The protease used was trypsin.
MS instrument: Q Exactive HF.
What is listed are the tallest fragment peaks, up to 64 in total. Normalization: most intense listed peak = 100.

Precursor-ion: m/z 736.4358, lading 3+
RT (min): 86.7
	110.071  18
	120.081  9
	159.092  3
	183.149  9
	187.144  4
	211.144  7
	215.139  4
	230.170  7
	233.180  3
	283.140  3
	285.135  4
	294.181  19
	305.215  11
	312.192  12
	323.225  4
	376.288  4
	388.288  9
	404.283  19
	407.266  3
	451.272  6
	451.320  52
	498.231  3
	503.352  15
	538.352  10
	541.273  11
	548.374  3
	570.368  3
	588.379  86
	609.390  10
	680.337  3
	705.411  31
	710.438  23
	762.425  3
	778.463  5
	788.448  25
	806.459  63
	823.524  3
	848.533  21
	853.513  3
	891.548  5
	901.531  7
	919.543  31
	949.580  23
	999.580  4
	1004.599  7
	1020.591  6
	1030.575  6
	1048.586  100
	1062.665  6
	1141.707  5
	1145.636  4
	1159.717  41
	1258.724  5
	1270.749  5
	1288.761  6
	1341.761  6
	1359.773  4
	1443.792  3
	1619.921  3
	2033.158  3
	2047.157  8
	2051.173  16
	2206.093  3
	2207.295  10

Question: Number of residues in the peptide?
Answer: It has 14 residues.

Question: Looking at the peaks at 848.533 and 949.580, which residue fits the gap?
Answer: Difference 101.047, in line with threonine (T) (residue mass 101.048).

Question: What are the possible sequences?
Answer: [TMTpro]-VVSN[Deamidated]TIEPLTLFHK[TMTpro] (good, 95%)

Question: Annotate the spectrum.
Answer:
H immonium: 110.071
F immonium: 120.081
internal PL-28: 183.149
internal TI-28: 187.144
internal PL: 211.144
internal TI: 215.139
internal FH: 285.135
internal PLT-18: 294.181
tag ion: 305.215
internal PLT: 312.192
a1: 376.288
b1: 404.283
y1: 451.320
b2: 503.352
y2-18: 570.368
y2: 588.379
b4: 705.411
a5: 778.463
b5-18: 788.448
b5: 806.459
y4: 848.533
a6: 891.548
b6-18: 901.531
b6: 919.543
y5: 949.580
a7: 1020.591
b7-18: 1030.575
b7: 1048.586
y6: 1062.665
y7-18: 1141.707
b8: 1145.636
y7: 1159.717
b9: 1258.724
y8-18: 1270.749
y8: 1288.761
b10-18: 1341.761
b10: 1359.773
b12: 1619.921
p: 2207.295

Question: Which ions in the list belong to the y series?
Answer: y1, y2, y4, y5, y6, y7 and y8.

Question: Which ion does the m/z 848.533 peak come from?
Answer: m/z 848.533, ion y4, the last 4 residues (LFHK), charge 1+.

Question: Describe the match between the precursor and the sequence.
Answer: Calculation gives m/z 736.4359, hence an error of -0.1 ppm.

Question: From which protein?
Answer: Microtubule-associated protein 1A (Map1a, P34926), residues 179 to 192; the same sequence is also encoded elsewhere (other genes: 2).